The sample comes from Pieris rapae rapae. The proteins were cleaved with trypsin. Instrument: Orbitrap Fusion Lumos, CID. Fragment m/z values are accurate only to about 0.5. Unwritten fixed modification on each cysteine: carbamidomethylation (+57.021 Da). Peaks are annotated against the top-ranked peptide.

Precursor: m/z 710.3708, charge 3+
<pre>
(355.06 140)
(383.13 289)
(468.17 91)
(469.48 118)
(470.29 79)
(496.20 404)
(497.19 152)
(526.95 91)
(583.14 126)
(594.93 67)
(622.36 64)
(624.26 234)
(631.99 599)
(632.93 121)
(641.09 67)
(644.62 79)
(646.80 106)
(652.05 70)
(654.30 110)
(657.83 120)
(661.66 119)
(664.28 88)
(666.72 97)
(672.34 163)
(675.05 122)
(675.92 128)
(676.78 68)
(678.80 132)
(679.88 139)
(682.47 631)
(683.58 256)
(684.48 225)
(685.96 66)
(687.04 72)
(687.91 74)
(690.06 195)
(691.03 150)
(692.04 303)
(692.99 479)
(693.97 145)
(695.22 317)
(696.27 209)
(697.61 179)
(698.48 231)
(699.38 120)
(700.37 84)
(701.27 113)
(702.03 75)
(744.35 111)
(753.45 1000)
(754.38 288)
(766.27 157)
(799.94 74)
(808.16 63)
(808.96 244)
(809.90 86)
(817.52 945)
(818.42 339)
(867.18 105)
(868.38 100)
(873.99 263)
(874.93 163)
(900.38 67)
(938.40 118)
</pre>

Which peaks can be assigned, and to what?
938.40 y8, 631.99 y11++ +PIN, 682.47 y12++ +T, 753.45 y14++ +AA, 817.52 y15++ +Q, 873.99 y16++ +L, 383.13 b4, 496.20 b5 +L, 624.26 b6 +Q, 695.22 b7 +A, 766.27 b8 +A, 622.36 y5-NH3, 900.38 b18-H2O++, 468.17 a5, 583.14 y10++ or y16+++, 497.19 b5 iso1

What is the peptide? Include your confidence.
[-17.0265]-QSALLQAATPINPSDDVIHR
Reliability: confident

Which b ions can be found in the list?
b4, b5, b6, b7 and b8.

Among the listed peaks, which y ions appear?
y8, y11, y12, y14, y15 and y16.

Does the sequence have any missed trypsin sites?
Missed sites: 0.